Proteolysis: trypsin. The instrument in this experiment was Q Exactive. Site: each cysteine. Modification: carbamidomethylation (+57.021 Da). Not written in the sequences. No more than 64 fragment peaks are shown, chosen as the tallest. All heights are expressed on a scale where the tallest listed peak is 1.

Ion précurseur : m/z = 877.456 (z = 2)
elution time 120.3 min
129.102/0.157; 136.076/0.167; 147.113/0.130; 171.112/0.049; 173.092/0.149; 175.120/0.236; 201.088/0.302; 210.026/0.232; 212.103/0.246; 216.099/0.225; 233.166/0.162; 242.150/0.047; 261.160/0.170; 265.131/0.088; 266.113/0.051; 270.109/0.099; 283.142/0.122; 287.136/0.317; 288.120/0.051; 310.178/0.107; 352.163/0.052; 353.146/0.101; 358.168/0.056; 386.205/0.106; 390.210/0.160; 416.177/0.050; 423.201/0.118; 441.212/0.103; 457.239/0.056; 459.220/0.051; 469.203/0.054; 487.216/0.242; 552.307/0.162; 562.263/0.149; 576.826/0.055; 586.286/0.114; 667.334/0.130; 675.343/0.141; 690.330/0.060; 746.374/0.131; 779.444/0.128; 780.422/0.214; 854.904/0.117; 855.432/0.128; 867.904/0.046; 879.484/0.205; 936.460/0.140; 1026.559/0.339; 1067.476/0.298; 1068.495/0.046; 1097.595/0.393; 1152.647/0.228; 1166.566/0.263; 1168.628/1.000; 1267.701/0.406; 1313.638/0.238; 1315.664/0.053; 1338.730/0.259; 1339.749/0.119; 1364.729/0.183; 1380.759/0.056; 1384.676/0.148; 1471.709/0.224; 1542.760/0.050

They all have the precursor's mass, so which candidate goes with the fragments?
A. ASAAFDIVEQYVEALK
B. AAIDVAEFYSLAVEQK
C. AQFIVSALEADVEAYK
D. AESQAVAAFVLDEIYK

D

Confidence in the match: 99%
Annotated peaks:
* 129.102 = y1-H2O
* 136.076 = Y immonium
* 147.113 = y1
* 171.112 = internal-AV
* 173.092 = a2
* 201.088 = b2
* 216.099 = internal-SQ
* 242.150 = internal-AVA
* 270.109 = b3-H2O
* 287.136 = internal-SQA
* 288.120 = b3
* 310.178 = y2
* 386.205 = internal-SQAV
* 416.177 = b4
* 459.220 = a5
* 469.203 = b5-H2O
* 487.216 = b5
* 552.307 = y4
* 586.286 = b6
* 667.334 = y5
* 780.422 = y6
* 879.484 = y7
* 1026.559 = y8
* 1097.595 = y9
* 1168.628 = y10
* 1267.701 = y11
* 1313.638 = b13-H2O
* 1338.730 = y12